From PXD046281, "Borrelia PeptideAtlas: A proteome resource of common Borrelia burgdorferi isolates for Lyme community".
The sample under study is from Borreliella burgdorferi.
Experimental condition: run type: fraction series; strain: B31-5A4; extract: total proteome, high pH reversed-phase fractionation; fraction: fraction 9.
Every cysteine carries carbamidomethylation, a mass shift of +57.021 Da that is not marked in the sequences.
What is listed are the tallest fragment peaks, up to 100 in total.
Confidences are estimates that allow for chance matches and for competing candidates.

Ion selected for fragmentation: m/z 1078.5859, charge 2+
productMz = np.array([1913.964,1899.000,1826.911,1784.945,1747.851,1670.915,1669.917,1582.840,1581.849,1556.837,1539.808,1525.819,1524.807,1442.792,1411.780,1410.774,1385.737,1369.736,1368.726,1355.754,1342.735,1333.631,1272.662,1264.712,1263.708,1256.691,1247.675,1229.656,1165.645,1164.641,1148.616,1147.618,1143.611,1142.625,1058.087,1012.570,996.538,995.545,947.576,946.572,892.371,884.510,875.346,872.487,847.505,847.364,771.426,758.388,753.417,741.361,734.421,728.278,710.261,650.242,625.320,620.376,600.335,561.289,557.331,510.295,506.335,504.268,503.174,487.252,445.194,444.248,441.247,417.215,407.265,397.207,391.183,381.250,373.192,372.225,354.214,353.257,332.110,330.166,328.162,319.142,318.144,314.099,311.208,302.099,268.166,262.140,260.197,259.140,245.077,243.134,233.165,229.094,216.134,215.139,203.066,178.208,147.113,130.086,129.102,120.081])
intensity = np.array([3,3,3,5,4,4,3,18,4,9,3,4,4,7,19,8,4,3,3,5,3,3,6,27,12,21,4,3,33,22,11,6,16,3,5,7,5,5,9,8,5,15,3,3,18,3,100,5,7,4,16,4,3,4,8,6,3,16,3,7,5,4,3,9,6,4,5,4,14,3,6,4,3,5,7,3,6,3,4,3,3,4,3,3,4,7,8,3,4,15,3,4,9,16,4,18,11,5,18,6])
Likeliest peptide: [Acetyl]-SKLDLN[Deamidated]SVLMQIPIGLEDK [75%] / [Acetyl]-SKLDLNSVLMQIPIGLEDK at M+1 [25%]
Deamidation and a 13C precursor both add about 1 Da.
Labelled peaks under the best match: {"771.426": "y7", "1256.691": "y11", "129.102": "y1-H2O", "561.289": "y5", "1143.611": "y10", "884.510": "y8", "147.113": "y1", "625.320": "internal PIGLED", "753.417": "y7-H2O", "1012.570": "y9", "262.140": "y2", "510.295": "internal PIGLE", "1442.792": "y13", "391.183": "y3", "1272.662": "b11", "996.538": "b9-H2O iso1", "995.545": "b9-H2O", "1355.754": "y12", "130.086": "y1-NH3", "1670.915": "y15", "504.268": "y4", "381.250": "internal IPIG", "1385.737": "b12", "268.166": "internal PIG", "373.192": "internal LMQ", "1539.808": "y14-H2O"}